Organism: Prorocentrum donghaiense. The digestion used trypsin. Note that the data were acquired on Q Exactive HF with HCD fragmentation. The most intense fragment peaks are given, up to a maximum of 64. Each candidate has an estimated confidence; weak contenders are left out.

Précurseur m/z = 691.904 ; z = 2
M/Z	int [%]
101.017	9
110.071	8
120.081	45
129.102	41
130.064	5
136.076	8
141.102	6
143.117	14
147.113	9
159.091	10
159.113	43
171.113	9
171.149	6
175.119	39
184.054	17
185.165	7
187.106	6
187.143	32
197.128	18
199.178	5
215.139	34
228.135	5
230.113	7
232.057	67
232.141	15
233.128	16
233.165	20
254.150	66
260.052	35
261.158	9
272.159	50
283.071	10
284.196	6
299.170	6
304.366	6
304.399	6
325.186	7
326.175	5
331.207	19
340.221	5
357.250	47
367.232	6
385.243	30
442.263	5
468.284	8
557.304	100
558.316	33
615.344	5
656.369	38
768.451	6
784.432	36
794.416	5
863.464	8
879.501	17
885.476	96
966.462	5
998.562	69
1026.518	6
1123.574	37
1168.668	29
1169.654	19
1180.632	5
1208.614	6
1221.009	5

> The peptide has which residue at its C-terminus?
R (arginine).

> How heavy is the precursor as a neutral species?
From (m/z − 1.00728) × 2 we get 1381.793 Da.

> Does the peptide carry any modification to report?
No, there is none to report.

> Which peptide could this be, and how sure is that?
LTGLLTQVPEVGR
Chance of being right: 99%

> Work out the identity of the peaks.
143.117	internal GL-CO
171.113	internal GL
175.119	y(1)
187.143	a(2)
197.128	b(2)-H2O
215.139	b(2)
228.135	internal QV
230.113	internal TQ
232.141	y(2)
254.150	b(3)-H2O
272.159	b(3)
284.196	internal GLL
325.186	internal QVP
331.207	y(3)
357.250	a(4)
367.232	b(4)-H2O
385.243	b(4)
442.263	internal LTQV
557.304	y(5)
656.369	y(6)
784.432	y(7)
885.476	y(8)
998.562	y(9)
1168.668	y(11)

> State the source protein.
RAB6-interacting golgin (PCOR1329_LOCUS75118, A0ABN9XB27, Prorocentrum cordatum), residues 304 to 316.

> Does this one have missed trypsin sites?
No missed cleavages.

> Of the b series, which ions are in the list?
b2, b3 and b4.

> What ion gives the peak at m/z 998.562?
m/z 998.562 is y(9): the last 9 residues (LTQVPEVGR), charge 1+.